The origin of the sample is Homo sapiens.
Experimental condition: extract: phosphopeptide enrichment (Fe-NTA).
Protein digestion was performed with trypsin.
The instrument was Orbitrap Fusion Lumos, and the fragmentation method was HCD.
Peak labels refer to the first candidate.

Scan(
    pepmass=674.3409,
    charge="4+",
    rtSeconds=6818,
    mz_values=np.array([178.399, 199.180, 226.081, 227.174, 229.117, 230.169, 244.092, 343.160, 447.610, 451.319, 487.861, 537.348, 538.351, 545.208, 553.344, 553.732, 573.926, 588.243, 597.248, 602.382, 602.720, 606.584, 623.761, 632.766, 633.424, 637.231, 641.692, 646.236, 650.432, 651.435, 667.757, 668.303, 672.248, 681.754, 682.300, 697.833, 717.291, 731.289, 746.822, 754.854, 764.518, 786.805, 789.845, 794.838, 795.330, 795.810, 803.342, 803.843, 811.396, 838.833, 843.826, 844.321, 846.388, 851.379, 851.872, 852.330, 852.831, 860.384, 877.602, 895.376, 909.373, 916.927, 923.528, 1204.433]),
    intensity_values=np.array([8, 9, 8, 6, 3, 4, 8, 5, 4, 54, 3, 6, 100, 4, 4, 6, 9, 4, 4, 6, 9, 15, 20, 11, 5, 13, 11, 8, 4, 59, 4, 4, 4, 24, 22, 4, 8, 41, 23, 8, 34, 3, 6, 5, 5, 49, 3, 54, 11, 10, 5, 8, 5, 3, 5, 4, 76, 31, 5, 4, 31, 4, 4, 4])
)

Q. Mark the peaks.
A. 451.32 [y1 +K[+304.2071]], 538.35 [y2 +S], 651.44 [y3 +L], 764.52 [y4 +L], 877.60 [y5 +L], 545.21 [b6^2+], 1204.43 [b7 +D], 602.72 [b7^2+], 646.24 [b8^2+ +S], 681.75 [b9^2+ +A], 731.29 [b10^2+ +V], 795.81 [b11^2+ +E], 852.83 [b12^2+ +N], 909.37 [b13^2+ +L], 633.42 [y3-H2O], 553.73 [b7-H3PO4^2+], 597.25 [b8-H3PO4^2+], 637.23 [b8-H2O^2+], 632.77 [b9-H3PO4^2+], 682.30 [b10-H3PO4^2+], 746.82 [b11-H3PO4^2+], 786.81 [b11-H2O^2+], 803.84 [b12-H3PO4^2+], 843.83 [b12-H2O^2+], 844.32 [b12-NH3^2+], 860.38 [b13-H3PO4^2+], 916.93 [b14-H3PO4^2+], 199.18 [internal LL-CO], 227.17 [internal LL], 229.12 [internal VE], 244.09 [internal QD], 343.16 [internal VEN]

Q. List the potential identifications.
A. [+304.2071]-S[+79.9663]NHS[+79.9663]AQDSAVENLLLLSK[+304.2071]
ID confidence: 0.99
Also possible: none close

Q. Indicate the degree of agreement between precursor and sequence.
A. Calculated m/z 674.3404 implies an error of +0.8 ppm.

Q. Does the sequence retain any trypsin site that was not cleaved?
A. The peptide contains none.